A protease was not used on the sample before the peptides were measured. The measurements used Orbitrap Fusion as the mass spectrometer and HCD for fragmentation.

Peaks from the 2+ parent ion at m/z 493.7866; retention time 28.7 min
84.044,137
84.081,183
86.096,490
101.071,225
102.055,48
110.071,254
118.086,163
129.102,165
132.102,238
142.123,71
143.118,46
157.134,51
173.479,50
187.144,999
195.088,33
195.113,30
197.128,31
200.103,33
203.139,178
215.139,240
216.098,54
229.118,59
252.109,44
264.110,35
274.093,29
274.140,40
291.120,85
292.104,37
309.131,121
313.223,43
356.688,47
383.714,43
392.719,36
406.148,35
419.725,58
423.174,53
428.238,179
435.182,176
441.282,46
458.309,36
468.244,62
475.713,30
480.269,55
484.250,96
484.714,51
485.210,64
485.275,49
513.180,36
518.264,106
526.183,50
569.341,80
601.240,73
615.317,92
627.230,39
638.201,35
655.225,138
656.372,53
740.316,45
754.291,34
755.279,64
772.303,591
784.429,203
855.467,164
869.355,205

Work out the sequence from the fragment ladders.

A precursor at m/z 493.7866 with charge 2+ means a neutral mass of 985.559 Da.

Series: b; read from: N-terminus; start: a proton (1.007):
b? 313.223: +312.216 = maybe R + R
b? 441.282: +128.059 = Q
b? 569.341: +128.059 = Q
b? 656.372: +87.031 = S
b? 784.429: +128.057 = Q
b? 855.467: +71.038 = A
The last b ion falls 113.09 short of MH+ minus water, which corresponds to L/I

Putting the steps together: [gap 312.216]QQSQAL. This is not a full sequence. L is written for L/I.

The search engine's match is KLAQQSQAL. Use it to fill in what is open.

312.216 Da is KLA, whose residues add up to 312.216.
Peptide mass: 985.556 Da (calculated).

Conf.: 0.99
Assignments:
ion	m/z
Q-NH3 immonium	84.044
K-NH3 immonium	84.081
L/I immonium	86.096
Q immonium	101.071
y1	132.102
y2	203.139
b3	313.223
b7-H2O++	383.714
b7++	392.719
b8-NH3++	419.725
b8++	428.238
b4	441.282
p-NH3++	485.275
b5	569.341
b6	656.372
b7	784.429
b8	855.467
Probably co-isolated: TINGHNCEV (2+), giving y1 118.086, b2 215.139, y5 601.240, b7 740.316, y7 772.303, b8 869.355